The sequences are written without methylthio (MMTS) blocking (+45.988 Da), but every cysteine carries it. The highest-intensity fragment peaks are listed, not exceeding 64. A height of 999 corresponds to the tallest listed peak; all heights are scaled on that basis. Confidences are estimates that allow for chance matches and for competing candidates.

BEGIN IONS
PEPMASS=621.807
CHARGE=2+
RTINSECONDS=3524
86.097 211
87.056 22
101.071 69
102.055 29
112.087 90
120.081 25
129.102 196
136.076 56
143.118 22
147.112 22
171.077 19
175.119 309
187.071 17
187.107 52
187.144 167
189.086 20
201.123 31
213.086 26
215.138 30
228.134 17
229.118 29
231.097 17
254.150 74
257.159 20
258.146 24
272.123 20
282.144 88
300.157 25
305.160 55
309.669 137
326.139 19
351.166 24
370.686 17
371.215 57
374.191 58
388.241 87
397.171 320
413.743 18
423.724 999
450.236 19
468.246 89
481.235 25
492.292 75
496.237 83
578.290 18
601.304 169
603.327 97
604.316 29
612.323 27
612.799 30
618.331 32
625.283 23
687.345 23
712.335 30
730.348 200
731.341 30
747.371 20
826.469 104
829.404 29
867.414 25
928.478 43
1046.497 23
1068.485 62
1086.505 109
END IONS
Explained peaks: 86.10: immonium L/I, 101.07: immonium Q, 102.06: immonium E, 112.09: immonium R-NH3, 175.12: y1, 187.07: internal-EG, 201.12: internal-ID-CO, 213.09: internal-ET-H2O, 229.12: internal-ID, 231.10: internal-ET, 254.15: a3, 282.14: b3, 309.67: y5(2+), 371.22: y3-NH3, 374.19: y6(2+), 388.24: y3, 397.17: b4, 423.72: y7(2+), 468.25: a5, 481.24: y8(2+), 496.24: b5, 601.30: y5-NH3, 612.80: p-H2O(2+), 618.33: y5, 625.28: b6, 730.35: y6-NH3, 747.37: y6, 829.40: y7-NH3, 1068.49: b10
Interpretation: [Gln->pyro-Glu]-QGIDVETEGRR, very high
Modifications: cyclisation to pyroglutamate on the N-terminus
Matched intensity: 69%
Backbone bonds with an ion: 6 of 10
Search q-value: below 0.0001
Species: Saccharomyces cerevisiae
Order not shown by the fragments: Q1-I3, T7-E8, G9-R10

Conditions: Sample from Saccharomyces cerevisiae. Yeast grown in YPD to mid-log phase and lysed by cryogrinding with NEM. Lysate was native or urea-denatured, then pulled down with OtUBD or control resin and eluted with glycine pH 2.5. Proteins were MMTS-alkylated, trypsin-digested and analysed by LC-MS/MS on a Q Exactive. The sample: material: whole cell lysate, affinity pulldown eluate; medium: YPD; time: mid-exponential phase. For digestion, trypsin was used. Measured on Q Exactive.